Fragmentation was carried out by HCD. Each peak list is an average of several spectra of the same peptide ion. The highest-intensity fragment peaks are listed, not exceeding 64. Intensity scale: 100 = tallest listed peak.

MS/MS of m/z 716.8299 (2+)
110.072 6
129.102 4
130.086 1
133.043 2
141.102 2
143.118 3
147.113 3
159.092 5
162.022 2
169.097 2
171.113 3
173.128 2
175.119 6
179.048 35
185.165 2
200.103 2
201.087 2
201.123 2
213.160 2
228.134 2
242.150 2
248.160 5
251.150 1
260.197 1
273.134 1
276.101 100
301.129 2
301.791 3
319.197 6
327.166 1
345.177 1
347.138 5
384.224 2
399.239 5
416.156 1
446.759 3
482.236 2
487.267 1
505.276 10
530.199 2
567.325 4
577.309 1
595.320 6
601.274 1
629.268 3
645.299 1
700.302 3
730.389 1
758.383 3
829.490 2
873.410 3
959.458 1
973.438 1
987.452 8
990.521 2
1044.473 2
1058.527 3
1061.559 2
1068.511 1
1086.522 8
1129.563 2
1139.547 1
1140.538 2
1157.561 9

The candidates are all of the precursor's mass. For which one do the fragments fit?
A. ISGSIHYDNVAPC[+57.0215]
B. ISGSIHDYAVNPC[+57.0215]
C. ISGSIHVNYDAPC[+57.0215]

ISGSIHYDNVAPC[+57.0215], labeled A. The counts of b and y ions that match are 11 for A, 7 for B and 8 for C.

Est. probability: 0.99
Peak labels:
y1 +C[+57.0215] 179.048
y2 +P 276.101
y3 +A 347.138
b2 +IS 201.123
b4 +GS 345.177
b6 +IH 595.320
b7 +Y 758.383
b8 +D 873.410
b9 +N 987.452
b10 +V 1086.522
b11 +A 1157.561
b4-H2O 327.166
b6-H2O 577.309
b10-H2O 1068.511
b11-H2O 1139.547
b11-NH3 1140.538
a2 173.128
a6 567.325
a7 730.389
a9 959.458
a10 1058.527
a11 1129.563
int AP-CO 141.102
int VA-CO 143.118
int AP 169.097
int VA 171.113
int IH 251.150
int HY-CO 273.134
int HY 301.129
int HYD 416.156
int HYDN 530.199
H immonium 110.072
C(cam) immonium 133.043